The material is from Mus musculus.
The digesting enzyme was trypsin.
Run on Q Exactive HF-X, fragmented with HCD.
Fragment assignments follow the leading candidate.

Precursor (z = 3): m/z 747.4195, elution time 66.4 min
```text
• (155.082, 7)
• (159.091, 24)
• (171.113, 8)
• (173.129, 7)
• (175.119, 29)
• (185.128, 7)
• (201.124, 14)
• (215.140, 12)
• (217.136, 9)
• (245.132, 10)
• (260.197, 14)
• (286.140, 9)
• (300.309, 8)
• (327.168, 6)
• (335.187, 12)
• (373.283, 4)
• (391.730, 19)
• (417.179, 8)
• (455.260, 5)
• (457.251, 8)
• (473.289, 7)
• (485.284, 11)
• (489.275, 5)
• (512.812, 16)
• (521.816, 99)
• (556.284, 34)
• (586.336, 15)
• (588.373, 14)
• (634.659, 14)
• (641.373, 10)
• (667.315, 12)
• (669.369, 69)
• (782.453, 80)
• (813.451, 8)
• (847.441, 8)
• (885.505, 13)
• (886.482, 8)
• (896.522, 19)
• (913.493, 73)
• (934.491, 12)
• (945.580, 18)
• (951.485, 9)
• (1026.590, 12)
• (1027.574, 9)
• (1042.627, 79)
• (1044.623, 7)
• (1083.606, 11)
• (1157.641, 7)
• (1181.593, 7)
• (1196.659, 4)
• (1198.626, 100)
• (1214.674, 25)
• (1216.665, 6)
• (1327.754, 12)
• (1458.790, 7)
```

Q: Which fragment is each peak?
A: 260.197 [y2+] | 373.283 [y3+] | 588.373 [y5+] | 945.580 [y9+] | 473.289 [y9++] | 1042.627 [y10+] | 521.816 [y10++] | 1157.641 [y11+] | 1214.674 [y12+] | 1327.754 [y13+] | 1458.790 [y14+] | 556.284 [b5+] | 669.369 [b6+] | 335.187 [b6++] | 782.453 [b7+] | 391.730 [b7++] | 913.493 [b8+] | 457.251 [b8++] | 1083.606 [b10+] | 1198.626 [b11+] | 934.491 [b18++] | 512.812 [y10-H2O++] | 1196.659 [y12-H2O+] | 1181.593 [b11-NH3+] | 641.373 [a6+] | 155.082 [int PG] | 171.113 [int LG] | 217.136 [int LM-CO] | 245.132 [int LM] | 286.140 [int GDI] | 327.168 [int PGTA] | 417.179 [int MLGD] | 455.260 [int PGTAK]

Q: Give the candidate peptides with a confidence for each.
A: RGDINLLMLGDPGTAKSQLLK (high)

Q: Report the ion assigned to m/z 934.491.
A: That peak, m/z 934.491, is b18++: the first 18 residues (RGDINLLMLGDPGTAKSQ), charge 2+.